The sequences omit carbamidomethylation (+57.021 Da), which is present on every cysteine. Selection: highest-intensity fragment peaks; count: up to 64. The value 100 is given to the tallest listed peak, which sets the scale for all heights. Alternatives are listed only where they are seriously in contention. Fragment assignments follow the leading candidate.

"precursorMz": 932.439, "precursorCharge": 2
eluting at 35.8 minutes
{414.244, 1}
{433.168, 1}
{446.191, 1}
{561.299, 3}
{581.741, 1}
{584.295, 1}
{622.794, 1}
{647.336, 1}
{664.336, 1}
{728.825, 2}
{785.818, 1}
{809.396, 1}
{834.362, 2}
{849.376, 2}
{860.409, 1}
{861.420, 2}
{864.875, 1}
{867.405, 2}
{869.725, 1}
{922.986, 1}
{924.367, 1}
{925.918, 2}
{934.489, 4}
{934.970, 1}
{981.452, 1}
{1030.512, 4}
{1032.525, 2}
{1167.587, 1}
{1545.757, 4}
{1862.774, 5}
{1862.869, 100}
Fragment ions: 561.299 [y5], 584.295 [y11^2], 728.825 [y13^2], 834.362 [b6], 860.409 [y8], 1030.512 [y10], 1167.587 [y11]
Ranked matches:
- FLFCEHGLSPDAEVSR, probability 0.90
Molecular formula: C82H122N22O26S
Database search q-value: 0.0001
Protein: S-adenosylmethionine-dependent methyltransferase (CCNA_03595, A0A0H3CFD5)
Residues: 140-155
Organism: Caulobacter vibrioides
Neutral mass: 1862.863 Da

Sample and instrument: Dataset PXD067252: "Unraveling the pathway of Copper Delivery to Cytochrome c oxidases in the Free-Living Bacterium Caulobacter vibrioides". Organism(s): Caulobacter vibrioides NA1000. The sample: strain: NA1000; material: whole cells. The proteins had been digested by trypsin. Instrument = timsTOF Pro.